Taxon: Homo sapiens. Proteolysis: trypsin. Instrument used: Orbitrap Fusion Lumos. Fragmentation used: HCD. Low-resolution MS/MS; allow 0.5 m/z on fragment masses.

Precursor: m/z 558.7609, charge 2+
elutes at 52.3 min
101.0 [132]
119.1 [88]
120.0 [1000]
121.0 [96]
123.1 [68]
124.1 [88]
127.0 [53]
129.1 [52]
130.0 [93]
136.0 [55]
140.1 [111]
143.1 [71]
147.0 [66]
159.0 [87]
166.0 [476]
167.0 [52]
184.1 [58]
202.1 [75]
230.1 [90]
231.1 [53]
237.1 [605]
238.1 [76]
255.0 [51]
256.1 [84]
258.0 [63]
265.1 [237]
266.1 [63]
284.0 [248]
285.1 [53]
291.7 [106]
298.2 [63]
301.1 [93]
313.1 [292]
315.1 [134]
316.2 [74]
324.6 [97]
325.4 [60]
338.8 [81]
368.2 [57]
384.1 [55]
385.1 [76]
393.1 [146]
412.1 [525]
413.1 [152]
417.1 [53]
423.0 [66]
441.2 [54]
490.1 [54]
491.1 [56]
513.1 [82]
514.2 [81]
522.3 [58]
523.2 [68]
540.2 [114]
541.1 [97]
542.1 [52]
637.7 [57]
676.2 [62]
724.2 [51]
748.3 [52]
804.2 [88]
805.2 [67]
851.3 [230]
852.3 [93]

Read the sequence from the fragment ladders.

The precursor is at m/z 558.7609, its charge is 2+, and its neutral mass is 1115.507 Da.

y series, C-terminal residue first, counted from water plus a proton (19.018):
y1 166.0: +147.0 = F
y2 313.1: +147.1 = F
y3 441.2: +128.1 = K/Q
y5 724.2: +283.0 = maybe P + W; order not shown
y6 852.3: +128.1 = K/Q
From the last y ion to the intact peptide (MH+): 264.2 = maybe T + Y; order not shown

With a proton (1.007) as the starting point, the b ladder from the N-terminus reads:
b2 265.1: +264.1 = maybe T + Y; order not shown
b3 393.1: +128.0 = K/Q
b4 490.1: +97.0 = P
b5 676.2: +186.1 = W
b6 804.2: +128.0 = K/Q
From the last b ion to the whole peptide (MH+ - H2O): 294.3 = maybe F + F, or F + M(+15.99), or M + Y, or M(+15.99) + M(+15.99); order not shown

Sequence with mass gaps: (264.1 Da)(K/Q)PW(K/Q)FF.

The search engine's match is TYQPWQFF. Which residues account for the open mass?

264.1 Da is TY, whose residues add up to 264.111.
The peptide's calculated mass is 1115.508 Da.

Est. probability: 0.98
Peak assignments: 120.0 is imm(F) | 136.0 is imm(Y) | 159.0 is imm(W) | 166.0 is y1 | 237.1 is a2 | 265.1 is b2 | 313.1 is y2 | 393.1 is b3 | 423.0 is y3-H2O | 441.2 is y3 | 490.1 is b4 | 676.2 is b5 | 724.2 is y5 | 804.2 is b6 | 852.3 is y6